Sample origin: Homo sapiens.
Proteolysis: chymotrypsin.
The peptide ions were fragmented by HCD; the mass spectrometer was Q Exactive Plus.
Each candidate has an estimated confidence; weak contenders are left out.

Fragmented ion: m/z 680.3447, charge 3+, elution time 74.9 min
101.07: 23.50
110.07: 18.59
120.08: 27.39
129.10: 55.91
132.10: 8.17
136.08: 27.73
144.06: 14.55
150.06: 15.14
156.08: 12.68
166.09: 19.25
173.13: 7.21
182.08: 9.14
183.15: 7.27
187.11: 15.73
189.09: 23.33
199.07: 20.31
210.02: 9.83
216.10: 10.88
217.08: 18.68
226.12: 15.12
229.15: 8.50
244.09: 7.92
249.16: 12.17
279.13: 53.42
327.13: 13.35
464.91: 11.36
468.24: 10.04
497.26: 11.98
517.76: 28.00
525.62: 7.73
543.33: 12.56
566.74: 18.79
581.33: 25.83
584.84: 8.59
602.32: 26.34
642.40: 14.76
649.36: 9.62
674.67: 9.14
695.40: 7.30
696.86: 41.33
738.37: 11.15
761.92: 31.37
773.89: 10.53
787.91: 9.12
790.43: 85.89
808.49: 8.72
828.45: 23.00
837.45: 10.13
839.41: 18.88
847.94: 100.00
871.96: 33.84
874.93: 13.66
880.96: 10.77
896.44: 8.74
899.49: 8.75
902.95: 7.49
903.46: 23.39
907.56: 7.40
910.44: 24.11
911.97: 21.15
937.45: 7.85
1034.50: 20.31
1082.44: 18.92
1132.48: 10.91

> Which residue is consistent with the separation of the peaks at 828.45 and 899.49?
The gap amounts to 71.04; the matching residue is alanine (A) at residue mass 71.04.

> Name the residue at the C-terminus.
Leucine or isoleucine, written L/I.

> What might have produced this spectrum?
{"DTQN(deam)GPQERLAGEVARSPL": "very strong"}

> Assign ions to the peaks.
132.10  y(1)
229.15  y(2)
543.33  y(5)
828.45  y(8)
899.49  y(9)
584.84  y(11)^2
649.36  y(12)^2
761.92  y(14)^2
790.43  y(15)^2
847.94  y(16)^2
911.97  y(17)^2
217.08  b(2)
903.46  y(17)-17^2
199.07  b(2)-18
327.13  b(3)-18
189.09  a(2)
674.67  prec-17^3
101.07  imm. Q

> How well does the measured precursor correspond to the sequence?
Computed m/z 680.3433, giving +2.1 ppm error.

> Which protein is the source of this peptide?
Membrane protein MLC1 (MLC1, Q15049), residues 341 to 359.

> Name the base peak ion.
The peak at m/z 847.94 belongs to y(16)^2, i.e. the last 16 residues (NGPQERLAGEVARSPL), charge 2+.

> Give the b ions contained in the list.
b2.